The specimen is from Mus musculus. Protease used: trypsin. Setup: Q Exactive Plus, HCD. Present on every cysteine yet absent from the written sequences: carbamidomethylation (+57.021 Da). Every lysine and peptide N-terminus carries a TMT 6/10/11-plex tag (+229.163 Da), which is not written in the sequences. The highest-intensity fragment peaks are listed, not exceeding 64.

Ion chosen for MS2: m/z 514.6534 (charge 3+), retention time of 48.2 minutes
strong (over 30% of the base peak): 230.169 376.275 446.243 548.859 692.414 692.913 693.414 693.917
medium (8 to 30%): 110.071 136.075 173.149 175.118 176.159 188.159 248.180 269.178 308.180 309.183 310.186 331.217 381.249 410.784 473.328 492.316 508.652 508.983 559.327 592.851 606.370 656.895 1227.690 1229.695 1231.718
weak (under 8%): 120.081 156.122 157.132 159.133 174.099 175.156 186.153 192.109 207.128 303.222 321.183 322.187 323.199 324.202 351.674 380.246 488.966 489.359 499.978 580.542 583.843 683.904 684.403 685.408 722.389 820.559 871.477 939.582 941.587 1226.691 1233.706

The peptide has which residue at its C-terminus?
Lysine [K].

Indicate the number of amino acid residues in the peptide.
Peptide length = 7 residues.

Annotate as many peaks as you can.
y1: 376.275
y3: 820.559
y3^2: 410.784
y4^2: 492.316
y5^2: 548.859
y6^2: 606.370
b1: 331.217
b2: 446.243
b3: 559.327
b4: 722.389
b6^2: 583.843
a1: 303.222
prec-18^3: 508.652
prec-17^3: 508.983
imm Y: 136.075
whole tag: 230.169

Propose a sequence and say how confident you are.
TDIYSKK
Match confidence: 95%
Could also be: -

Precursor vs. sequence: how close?
The expected m/z is 514.6551, making the error -3.2 ppm.

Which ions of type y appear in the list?
y1, y3, y4, y5 and y6.

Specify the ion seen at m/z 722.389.
The ion b4 accounts for m/z 722.389: the first 4 residues (TDIY), charge 1+.